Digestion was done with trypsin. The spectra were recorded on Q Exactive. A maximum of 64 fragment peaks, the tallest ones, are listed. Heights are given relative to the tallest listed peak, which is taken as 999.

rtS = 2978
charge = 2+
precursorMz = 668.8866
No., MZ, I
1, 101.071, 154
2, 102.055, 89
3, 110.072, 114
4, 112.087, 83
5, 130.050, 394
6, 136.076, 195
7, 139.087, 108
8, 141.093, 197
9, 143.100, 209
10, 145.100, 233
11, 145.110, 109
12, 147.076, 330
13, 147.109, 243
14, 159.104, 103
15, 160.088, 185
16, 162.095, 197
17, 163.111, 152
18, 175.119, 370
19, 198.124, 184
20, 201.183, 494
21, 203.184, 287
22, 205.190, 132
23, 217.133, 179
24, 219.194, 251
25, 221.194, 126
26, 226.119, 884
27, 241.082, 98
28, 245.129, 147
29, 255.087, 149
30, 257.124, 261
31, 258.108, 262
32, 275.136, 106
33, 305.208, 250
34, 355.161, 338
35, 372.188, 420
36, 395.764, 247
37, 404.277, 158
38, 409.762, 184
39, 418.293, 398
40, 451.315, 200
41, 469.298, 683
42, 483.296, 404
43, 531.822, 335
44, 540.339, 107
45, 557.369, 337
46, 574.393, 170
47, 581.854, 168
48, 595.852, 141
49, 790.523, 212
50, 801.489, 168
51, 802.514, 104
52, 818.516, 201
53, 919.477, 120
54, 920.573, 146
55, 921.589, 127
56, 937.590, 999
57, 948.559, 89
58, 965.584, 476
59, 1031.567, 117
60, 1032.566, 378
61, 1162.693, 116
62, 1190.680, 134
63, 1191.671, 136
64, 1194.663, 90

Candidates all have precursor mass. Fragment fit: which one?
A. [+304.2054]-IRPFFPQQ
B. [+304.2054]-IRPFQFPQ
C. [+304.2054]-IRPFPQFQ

A
In terms of matched b and y ions, the counts are 12 for A, 8 for B and 8 for C.

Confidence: 99%
Fragment assignments:
147.08  y1
275.14  y2
372.19  y3
919.48  y7
418.29  b1
574.39  b2
818.52  b4
409.76  b4++
965.58  b5
483.30  b5++
531.82  b6++
595.85  b7++
130.05  y1-NH3
257.12  y2-H2O
258.11  y2-NH3
355.16  y3-NH3
557.37  b2-NH3
801.49  b4-NH3
948.56  b5-NH3
790.52  a4
937.59  a5
101.07  immonium Q
112.09  immonium R-NH3